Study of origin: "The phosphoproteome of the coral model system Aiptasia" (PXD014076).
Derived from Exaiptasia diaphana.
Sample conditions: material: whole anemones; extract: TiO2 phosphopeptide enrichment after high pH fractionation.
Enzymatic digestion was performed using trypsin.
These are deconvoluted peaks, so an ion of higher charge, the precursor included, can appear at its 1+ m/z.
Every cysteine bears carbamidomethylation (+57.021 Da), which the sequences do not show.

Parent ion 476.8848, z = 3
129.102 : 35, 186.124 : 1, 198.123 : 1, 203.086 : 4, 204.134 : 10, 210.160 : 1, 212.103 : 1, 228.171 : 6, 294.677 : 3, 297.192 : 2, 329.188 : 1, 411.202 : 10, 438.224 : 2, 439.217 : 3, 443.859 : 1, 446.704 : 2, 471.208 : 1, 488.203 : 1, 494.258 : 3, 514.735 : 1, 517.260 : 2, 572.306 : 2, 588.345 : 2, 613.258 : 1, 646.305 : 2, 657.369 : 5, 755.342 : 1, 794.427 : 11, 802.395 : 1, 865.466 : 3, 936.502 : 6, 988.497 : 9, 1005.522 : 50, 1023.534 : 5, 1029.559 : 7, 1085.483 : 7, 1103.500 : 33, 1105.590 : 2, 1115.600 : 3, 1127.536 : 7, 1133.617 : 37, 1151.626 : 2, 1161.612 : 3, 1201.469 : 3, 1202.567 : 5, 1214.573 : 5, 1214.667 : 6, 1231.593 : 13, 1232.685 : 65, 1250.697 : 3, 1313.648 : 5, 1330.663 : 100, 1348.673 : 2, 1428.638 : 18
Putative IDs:
- VKS(ph)AAHS(ph)LRDGK (99%)
Modified residues: phosphorylation on S3 and phosphorylation on S7 | Formula: C53H95N19O23P2 | Precursor mass error: +0.2 ppm | Intensity explained: 32% | Backbone bonds with an ion: 6 of 11 | Neutral mass: 1427.633 Da
Explained peaks: 129.10: y1-H2O; 186.12: y2-H2O; 204.13: y2; 210.16: b2-H2O; 228.17: b2; 294.68: y5^2; 297.19: b3-H3PO4; 329.19: y6-H3PO4^2; 443.86: y11^3; 446.70: y7^2; 471.21: precursor-NH3^3; 588.35: y5; 613.26: b10^2; 657.37: y6-H3PO4; 755.34: y6; 794.43: y7-H3PO4; 865.47: y8-H3PO4; 936.50: y9-H3PO4; 1103.50: y10-H3PO4; 1127.54: b10-H3PO4; 1201.47: y10; 1231.59: y11-H3PO4; 1428.64: precursor